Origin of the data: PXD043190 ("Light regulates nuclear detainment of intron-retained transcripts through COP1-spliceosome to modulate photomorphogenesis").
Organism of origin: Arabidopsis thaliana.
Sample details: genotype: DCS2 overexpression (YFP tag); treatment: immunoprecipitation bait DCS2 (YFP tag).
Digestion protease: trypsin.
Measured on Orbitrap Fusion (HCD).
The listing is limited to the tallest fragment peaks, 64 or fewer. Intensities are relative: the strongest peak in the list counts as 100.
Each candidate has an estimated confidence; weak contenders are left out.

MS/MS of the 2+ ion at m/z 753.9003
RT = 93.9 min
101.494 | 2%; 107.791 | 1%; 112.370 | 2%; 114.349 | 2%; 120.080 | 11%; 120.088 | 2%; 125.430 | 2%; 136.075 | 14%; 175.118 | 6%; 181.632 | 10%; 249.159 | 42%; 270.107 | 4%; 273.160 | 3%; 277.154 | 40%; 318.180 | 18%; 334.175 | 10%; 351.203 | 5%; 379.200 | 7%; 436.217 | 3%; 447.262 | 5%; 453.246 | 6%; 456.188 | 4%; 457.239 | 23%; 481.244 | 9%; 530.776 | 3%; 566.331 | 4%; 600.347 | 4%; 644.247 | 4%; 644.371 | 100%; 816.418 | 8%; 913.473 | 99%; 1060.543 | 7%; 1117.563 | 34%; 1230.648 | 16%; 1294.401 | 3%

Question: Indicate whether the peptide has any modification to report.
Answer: No, nothing to report.

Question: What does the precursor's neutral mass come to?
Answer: It comes to 1505.786 Da, via (m/z − 1.00728) × 2.

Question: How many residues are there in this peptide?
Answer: 14 residues in total.

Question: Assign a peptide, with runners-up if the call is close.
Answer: IYIGFPGDPSTAIR (99%)

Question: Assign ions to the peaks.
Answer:
immonium F 120.080
immonium Y 136.075
y1 175.118
a2 249.159
int(PGD) 270.107
b2 277.154
int(IGF) 318.180
int(YIG) 334.175
b4 447.262
y9 2+ 457.239
int(YIGF) 481.244
y10 2+ 530.776
y6 644.371
y8 816.418
y9 913.473
y10 1060.543
y11 1117.563
y12 1230.648

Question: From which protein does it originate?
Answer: Mitochondrial Rho GTPase 1 (MIRO1, Q8RXF8), residues 398 to 411; the same sequence is also encoded elsewhere (other genes: 2).

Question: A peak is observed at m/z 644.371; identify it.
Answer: m/z: 644.371 | Ion: y6 | Description: the last 6 residues (PSTAIR), charge 1+